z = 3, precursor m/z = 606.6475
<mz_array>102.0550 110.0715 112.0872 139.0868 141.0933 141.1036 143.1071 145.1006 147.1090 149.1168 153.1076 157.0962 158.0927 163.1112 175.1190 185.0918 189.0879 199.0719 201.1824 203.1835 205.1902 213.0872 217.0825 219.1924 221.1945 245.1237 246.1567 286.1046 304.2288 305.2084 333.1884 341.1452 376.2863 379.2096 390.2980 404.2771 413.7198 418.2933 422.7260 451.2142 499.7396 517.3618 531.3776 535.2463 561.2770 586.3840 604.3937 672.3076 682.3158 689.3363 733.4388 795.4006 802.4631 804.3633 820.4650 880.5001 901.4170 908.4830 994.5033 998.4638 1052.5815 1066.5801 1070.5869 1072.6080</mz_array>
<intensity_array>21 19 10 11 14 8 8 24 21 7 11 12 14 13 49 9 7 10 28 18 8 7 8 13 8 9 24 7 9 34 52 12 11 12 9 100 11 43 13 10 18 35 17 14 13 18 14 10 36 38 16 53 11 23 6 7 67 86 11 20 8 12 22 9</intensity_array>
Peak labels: 175.1190 y1 +R | 246.1567 y2 +A | 561.2770 y4 +WE | 689.3363 y5 +Q | 804.3633 y6 +D | 901.4170 y7 +P | 451.2142 y7^2 | 998.4638 y8 +P | 499.7396 y8^2 | 404.2771 b1 +(+304.21)-V | 517.3618 b2 +I | 604.3937 b3 +S | 733.4388 b4 +E | 820.4650 b5 +S | 158.0927 y1-17 | 672.3076 y5-17 | 586.3840 b3-18 | 802.4631 b5-18 | 376.2863 a1 | 341.1452 int(PDQ) | 102.0550 imm. E | 112.0872 imm. R-17
Sequence: (+304.21)-VISESPPDQWEAR, probability 99%
Modified residues: an iTRAQ 8-plex tag on the N-terminus; Chemical formula: C73[13C]7H124N21[15N]O26; Mass error: -3.1 ppm; Intensity explained: 42%; Bonds covered: 11 of 12; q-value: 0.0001; Neutral mass: 1816.921 Da
Probable second peptide in the scan: (+304.21)-IIFSDASR/2 at m/z 606.85, with 333.1884 y3 | 531.3776 b2 | 535.2463 y5 | 682.3158 y6 | 795.4006 y7

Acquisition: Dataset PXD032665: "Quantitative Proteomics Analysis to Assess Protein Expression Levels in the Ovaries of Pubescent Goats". Species sampled: Capra hircus. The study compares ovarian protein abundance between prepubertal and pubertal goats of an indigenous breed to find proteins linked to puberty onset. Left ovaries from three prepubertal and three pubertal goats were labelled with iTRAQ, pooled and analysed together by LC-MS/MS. Recorded for this sample: strain: Anhui white goat; material: ovary; itraq mix: prepubertal and pubertal ovaries. Protein cleavage by trypsin. Which instrument? Q Exactive HF.